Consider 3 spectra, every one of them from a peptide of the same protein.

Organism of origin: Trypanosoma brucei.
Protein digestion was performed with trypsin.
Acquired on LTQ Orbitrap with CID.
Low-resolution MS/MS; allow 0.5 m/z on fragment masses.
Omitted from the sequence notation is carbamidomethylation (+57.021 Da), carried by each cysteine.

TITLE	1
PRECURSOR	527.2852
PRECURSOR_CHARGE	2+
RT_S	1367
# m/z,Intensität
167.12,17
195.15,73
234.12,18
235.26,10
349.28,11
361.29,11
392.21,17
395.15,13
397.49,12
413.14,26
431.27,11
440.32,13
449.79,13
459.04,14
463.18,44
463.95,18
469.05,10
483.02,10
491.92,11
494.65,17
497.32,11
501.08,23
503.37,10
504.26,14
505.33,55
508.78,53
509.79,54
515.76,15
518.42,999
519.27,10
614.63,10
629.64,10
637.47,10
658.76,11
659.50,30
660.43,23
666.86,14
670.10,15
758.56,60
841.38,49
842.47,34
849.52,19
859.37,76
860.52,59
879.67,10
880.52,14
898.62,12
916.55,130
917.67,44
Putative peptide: HGTVQAVWR
Match confidence: confident
What each peak is:
195.15 → b2
505.33 → b5-H2O
518.42 → parent-H2O^2
659.50 → y5
758.56 → y6
841.38 → y7-H2O
859.37 → y7
916.55 → y8
917.67 → y8 iso1

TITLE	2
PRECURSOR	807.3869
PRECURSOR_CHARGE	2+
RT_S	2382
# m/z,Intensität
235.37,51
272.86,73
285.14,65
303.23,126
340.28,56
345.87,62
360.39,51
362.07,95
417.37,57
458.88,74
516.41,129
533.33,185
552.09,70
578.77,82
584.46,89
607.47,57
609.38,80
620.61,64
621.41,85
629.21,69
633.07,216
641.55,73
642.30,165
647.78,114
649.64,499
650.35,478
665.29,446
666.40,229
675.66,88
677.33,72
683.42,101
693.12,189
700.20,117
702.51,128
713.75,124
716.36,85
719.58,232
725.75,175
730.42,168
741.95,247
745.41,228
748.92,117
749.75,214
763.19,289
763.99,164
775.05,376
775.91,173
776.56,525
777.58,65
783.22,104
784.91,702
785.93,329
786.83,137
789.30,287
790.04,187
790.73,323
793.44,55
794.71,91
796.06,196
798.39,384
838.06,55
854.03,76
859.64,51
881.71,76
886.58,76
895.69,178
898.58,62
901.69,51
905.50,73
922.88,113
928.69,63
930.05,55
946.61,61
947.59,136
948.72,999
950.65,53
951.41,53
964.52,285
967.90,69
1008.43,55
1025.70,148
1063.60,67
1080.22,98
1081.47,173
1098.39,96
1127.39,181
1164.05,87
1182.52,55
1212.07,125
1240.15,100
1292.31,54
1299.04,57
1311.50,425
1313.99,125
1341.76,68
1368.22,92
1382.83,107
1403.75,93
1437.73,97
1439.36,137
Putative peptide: (pyro)-QVEFYFSDVNVQR
Match confidence: confident
What each peak is:
285.14 → y2-H2O
303.23 → y2
340.28 → b3
516.41 → y4
650.35 → b5
702.51 → y11^2
730.42 → y6
798.39 → parent-H2O^2
964.52 → y8
1081.47 → b9-NH3
1098.39 → b9
1127.39 → y9
1311.50 → b11
1403.75 → y11

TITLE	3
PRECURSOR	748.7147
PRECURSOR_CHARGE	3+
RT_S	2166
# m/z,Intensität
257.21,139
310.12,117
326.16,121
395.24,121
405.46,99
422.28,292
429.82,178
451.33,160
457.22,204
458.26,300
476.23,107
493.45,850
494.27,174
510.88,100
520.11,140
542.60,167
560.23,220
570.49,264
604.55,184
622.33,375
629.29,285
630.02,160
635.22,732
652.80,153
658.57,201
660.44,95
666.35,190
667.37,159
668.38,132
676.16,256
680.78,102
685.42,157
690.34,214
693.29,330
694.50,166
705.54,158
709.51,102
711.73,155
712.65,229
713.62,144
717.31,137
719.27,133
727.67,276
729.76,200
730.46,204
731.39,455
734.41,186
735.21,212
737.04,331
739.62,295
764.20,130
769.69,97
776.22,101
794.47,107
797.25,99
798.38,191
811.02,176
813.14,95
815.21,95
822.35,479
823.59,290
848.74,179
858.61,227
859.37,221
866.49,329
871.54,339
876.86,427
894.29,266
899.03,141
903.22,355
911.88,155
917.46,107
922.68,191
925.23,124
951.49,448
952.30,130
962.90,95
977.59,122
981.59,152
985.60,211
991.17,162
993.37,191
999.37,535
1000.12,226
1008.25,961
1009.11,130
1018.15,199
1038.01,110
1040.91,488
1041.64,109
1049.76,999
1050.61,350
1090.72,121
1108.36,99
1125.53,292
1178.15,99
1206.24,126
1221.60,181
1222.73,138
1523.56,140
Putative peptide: TKPSVFVVFNSSEEAEAFQK
Match confidence: confident
What each peak is:
257.21 → y2-H2O or b5^2
422.28 → y3
429.82 → b8^2
476.23 → y4-NH3 or y8^2
493.45 → y4
494.27 → y4 iso1
622.33 → y5
660.44 → b6
693.29 → y6
822.35 → y7
858.61 → b8
866.49 → y15^2
876.86 → b16^2
911.88 → b17^2
951.49 → y8
952.30 → y8 iso1
985.60 → b18^2
1008.25 → y18^2
1049.76 → b19^2
1125.53 → y10

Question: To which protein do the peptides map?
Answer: La protein (Tb10.70.5360, Q38C07).

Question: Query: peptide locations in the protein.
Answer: QVEFYFSDVNVQR (14-26), HGTVQAVWR (120-128), TKPSVFVVFNSSEEAEAFQK (143-162).

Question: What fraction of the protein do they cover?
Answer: Of the 335 residues in the protein, the peptides cover 42, or 13%.